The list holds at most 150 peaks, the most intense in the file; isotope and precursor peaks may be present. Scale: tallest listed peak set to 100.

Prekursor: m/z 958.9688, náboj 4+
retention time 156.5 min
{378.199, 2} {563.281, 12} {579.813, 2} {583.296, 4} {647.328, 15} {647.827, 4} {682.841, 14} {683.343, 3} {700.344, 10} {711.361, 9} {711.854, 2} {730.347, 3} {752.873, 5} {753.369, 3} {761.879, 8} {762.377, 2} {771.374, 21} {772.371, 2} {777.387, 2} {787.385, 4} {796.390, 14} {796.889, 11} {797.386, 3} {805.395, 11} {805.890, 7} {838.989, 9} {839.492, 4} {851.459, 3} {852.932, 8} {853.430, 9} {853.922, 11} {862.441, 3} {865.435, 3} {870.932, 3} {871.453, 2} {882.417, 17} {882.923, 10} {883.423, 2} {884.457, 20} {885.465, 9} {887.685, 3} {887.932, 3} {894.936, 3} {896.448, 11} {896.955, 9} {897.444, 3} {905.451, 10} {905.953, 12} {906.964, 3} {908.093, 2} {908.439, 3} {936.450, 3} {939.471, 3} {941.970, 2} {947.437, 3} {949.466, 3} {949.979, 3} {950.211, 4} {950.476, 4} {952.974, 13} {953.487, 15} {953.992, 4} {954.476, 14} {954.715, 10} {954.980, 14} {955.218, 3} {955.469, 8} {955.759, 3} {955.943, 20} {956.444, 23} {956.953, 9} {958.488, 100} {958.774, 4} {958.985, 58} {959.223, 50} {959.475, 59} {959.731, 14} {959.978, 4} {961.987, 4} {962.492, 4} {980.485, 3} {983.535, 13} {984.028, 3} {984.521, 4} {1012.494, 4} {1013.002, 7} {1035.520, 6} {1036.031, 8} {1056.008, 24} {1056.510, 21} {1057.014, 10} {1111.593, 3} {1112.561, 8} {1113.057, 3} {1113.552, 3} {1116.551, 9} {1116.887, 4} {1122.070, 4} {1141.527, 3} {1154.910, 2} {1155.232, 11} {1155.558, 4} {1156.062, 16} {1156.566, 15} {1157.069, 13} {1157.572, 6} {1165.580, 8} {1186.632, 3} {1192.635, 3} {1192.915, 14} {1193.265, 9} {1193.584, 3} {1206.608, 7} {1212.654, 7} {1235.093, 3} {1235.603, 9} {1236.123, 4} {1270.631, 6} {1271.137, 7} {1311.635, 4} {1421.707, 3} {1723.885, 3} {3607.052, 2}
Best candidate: AWLDGHSRELQAGTSLSLFGDSYETQVIAHGQGSSK, secure, 99%
Modified residues: none
Calculated mass: 3831.8452 Da
Error: +0.2 ppm
Matched intensity: 57%
Source protein: 3-hydroxyanthranilate 3,4-dioxygenase (Haao, Q78JT3)
Location: 185-220
Precursor neutral mass: 3831.846 Da
Residues the ladder does not order: A1-L3, G5-L10, Y23-E24, G31-Q32, G33-K36
Labelled peaks: 378.199 is y4, 563.281 is y6, 583.296 is b10^2, 647.328 is b11^2, 647.827 is b11^2+i, 682.841 is b12^2, 683.343 is b12^2+i, 700.344 is y7, 711.361 is b13^2, 752.873 is y14^2, 753.369 is y14^2+i, 761.879 is b14^2, 762.377 is b14^2+i, 771.374 is y8, 772.371 is y8+i, 787.385 is y15-H2O^2, 796.390 is y15^2, 796.889 is y15^2+i, 797.386 is y15^2+2i, 805.395 is b15^2, 805.890 is b15^2+i, 852.932 is b16-H2O^2, 853.430 is b16-H2O^2+i, 853.922 is y16^2, 882.417 is y17^2, 882.923 is y17^2+i, 883.423 is y17^2+2i, 884.457 is y9, 885.465 is y9+i, 896.448 is b17-H2O^2, 896.955 is b17-H2O^2+i, 905.451 is b17^2, 905.953 is b17^2+i, 908.093 is b25^3, 947.437 is y18-NH3^2, 952.974 is b18-H2O^2, 953.487 is b18-NH3^2, 953.992 is b18-NH3^2+i, 954.476 is prec-H2O^4, 954.715 is prec-NH3^4, 955.943 is y18^2, 956.444 is y18^2+i, 956.953 is y18^2+2i, 961.987 is b18^2, 962.492 is b18^2+i, 983.535 is y10, 1012.494 is y19^2, 1013.002 is y19^2+i, 1035.520 is b19^2, 1036.031 is b19^2+i, 1056.008 is y20^2, 1056.510 is y20^2+i, 1057.014 is y20^2+2i, 1111.593 is y11, 1112.561 is y21^2, 1113.057 is y21^2+i, 1113.552 is y21^2+2i, 1116.551 is y32^3, 1116.887 is y32^3+i, 1154.910 is y33^3, 1156.062 is y22^2, 1156.566 is y22^2+i, 1157.069 is y22^2+2i, 1157.572 is y22^2+3i, 1165.580 is b10, 1206.608 is y23^2, 1212.654 is y12, 1235.093 is y24^2, 1270.631 is y25^2, 1271.137 is y25^2+i, 1421.707 is b13

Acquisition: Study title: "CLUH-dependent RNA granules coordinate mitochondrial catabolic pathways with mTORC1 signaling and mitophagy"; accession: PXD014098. Origin (species): Mus musculus. Conditions of this sample: material: primary hepatocytes; genotype: liver-specific Cluh knockout. The protein sample was treated with trypsin for digestion. Data were collected with HCD fragmentation on Q Exactive.